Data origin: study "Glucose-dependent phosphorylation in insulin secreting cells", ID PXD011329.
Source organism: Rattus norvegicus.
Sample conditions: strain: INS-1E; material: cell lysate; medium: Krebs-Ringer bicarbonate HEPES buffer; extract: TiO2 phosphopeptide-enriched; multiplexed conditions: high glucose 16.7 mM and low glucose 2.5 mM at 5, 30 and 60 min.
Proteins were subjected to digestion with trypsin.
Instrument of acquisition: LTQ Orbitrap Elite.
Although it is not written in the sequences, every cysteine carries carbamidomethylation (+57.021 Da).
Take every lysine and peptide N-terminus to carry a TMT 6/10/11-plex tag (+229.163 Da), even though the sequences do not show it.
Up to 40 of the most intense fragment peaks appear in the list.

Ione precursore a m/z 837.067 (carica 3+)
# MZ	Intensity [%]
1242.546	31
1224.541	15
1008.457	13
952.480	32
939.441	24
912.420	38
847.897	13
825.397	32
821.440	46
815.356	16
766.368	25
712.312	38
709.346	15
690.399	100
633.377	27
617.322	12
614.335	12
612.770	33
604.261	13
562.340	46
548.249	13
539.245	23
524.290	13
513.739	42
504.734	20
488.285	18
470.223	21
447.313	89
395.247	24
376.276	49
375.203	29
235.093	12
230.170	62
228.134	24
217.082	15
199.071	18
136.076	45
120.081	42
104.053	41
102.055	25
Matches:
1. SS[+79.9663]LDLNSSEMAIMMGADAK | 0.80
2. S[+79.9663]SLDLNSSEMAIMMGADAK | 0.20
Source protein: DENN domain containing 4C (Dennd4c, A0ABK0L1E9)
Protein's organism: Rattus norvegicus
Fragment assignments (best match): y(1) (376.276), y(2) (447.313), y(3) (562.340), y(4) (633.377), y(5) (690.399), y(6) (821.440), y(7) (952.480), b(4) (712.312), b(5) (825.397), b(6) (939.441), b(9) (1242.546), b(4)-H3PO4 (614.335), b(7)-H2O (1008.457), b(9)-H2O (1224.541), SE-H2O internal (199.071), SE internal (217.082), LN internal (228.134), Imm-E (102.055), Imm-M (104.053), tag ion (230.170)